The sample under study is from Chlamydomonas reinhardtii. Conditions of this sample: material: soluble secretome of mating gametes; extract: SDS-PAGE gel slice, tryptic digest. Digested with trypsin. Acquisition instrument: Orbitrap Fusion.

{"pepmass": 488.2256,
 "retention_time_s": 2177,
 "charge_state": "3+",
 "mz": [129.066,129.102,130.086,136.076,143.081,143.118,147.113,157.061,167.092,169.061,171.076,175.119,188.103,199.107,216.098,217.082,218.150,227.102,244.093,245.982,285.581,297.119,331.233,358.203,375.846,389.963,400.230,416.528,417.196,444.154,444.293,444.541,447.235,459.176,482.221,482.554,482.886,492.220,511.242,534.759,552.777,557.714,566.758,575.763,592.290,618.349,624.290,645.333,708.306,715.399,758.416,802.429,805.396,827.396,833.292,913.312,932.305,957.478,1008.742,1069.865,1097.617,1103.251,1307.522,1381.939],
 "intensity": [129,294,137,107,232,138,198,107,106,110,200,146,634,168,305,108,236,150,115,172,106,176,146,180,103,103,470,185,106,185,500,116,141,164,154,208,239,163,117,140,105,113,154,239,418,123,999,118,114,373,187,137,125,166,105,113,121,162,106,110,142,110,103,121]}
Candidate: NTPEGHAYM(ox)DIAK
Match probability: 99%
Alternative assignments: none close
Mods: oxidation on M9 | Elemental formula: C62H95N17O22S | Theoretical neutral mass: 1461.6558 Da | Error: -0.6 ppm | Matched intensity: 45% | Cleavages seen: 7 of 12 | Source protein: Phospho-2-dehydro-3-deoxyheptonate aldolase (CHLRE_17g726750v5, A8J6Q7) | Protein's organism: Chlamydomonas reinhardtii
Peaks accounted for:
- 147.113: y1 +K
- 218.150: y2 +A
- 331.233: y3 +I
- 827.396: y7
- 511.242: y9^2+ +GH
- 575.763: y10^2+ +E
- 624.290: y11^2+ +P
- 416.528: y11^3+
- 216.098: b2 +NT
- 129.102: y1-18
- 130.086: y1-17
- 957.478: y9-64
- 566.758: y10-18^2+
- 592.290: y11-64^2+
- 557.714: b10-18^2+
- 188.103: a2
- 482.221: precursor-18^3+
- 482.554: precursor-17^3+
- 492.220: internal-PEGHA
- 136.076: Y immonium
- 482.886: precursor-17^3+ 13C